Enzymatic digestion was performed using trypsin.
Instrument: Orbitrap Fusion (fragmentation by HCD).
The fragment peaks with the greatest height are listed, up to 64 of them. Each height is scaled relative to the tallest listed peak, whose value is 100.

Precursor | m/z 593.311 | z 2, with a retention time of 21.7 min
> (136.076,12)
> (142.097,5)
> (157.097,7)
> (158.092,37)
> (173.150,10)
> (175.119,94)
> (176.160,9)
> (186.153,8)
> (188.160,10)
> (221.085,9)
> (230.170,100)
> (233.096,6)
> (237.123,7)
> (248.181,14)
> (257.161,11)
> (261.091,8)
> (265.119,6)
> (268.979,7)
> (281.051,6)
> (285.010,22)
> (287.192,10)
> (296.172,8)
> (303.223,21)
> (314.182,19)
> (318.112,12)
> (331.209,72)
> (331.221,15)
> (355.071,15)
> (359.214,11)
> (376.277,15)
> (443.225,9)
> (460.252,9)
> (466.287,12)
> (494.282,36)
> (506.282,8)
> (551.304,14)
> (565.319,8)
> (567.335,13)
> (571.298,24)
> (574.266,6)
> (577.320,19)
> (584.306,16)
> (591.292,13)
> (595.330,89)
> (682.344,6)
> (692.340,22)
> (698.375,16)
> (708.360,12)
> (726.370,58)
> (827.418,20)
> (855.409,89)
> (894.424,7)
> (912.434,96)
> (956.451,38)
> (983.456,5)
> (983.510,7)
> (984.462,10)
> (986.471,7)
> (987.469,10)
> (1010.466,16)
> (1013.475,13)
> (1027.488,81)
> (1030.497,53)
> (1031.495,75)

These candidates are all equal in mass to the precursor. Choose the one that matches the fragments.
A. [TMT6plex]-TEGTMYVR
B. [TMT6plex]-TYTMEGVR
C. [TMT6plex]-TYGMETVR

B, sequence [TMT6plex]-TYTMEGVR. b and y ions matched: 6 for A, 11 for B and 8 for C.

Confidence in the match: 0.99
Fragment matches: {"175.119": "y1", "331.209": "y3", "460.252": "y4", "591.292": "y5", "692.340": "y6", "331.221": "b1", "494.282": "b2", "595.330": "b3", "726.370": "b4", "855.409": "b5", "912.434": "b6", "158.092": "y1-NH3", "257.161": "y2-NH3", "314.182": "y3-NH3", "443.225": "y4-NH3", "574.266": "y5-NH3", "577.320": "b3-H2O", "708.360": "b4-H2O", "894.424": "b6-H2O", "303.223": "a1", "466.287": "a2", "567.335": "a3", "698.375": "a4", "827.418": "a5", "584.306": "prec-H2O(2+)", "157.097": "internal GV", "233.096": "internal TM", "237.123": "internal YT-CO", "261.091": "internal ME", "265.119": "internal YT", "318.112": "internal MEG", "136.076": "immonium Y", "230.170": "cleaved tag"}